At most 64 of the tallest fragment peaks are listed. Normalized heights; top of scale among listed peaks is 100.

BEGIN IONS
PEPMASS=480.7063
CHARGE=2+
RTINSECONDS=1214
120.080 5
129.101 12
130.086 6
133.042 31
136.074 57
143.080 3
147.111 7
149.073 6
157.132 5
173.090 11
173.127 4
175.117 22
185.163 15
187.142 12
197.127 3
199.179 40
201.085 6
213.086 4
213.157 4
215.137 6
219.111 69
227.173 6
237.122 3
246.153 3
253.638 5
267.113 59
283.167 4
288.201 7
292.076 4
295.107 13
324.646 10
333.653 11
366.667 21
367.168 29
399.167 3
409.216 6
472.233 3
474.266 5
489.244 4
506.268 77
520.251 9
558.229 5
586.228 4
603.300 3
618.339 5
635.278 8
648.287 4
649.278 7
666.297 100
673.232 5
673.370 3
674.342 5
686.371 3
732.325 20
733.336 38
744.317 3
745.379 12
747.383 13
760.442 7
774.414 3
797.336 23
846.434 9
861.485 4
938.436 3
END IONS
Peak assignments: 133.042 imm. C(cam), 136.074 imm. Y, 175.117 y1, 246.153 y2, 253.638 y4++, 267.113 a2, 292.076 int. MC[+57.0215], 295.107 b2, 333.653 y5++, 399.167 y6++, 409.216 y3, 489.244 y4-NH3, 506.268 y4, 666.297 y5, 797.336 y6
Interpretation: YMC[+57.0215]PYAR (99%)
PTMs: carbamidomethylation on C3 | Chemical formula: C42H61N11O11S2 | Calculated monoisotopic mass: 959.3993 Da | Mass error: -1.3 ppm | Share of listed intensity explained: 47% | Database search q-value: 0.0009 | Observed mass: 959.398 Da | Stretches of unproven order: none

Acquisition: Protease used: trypsin. Acquired on Orbitrap Exploris 480 with HCD.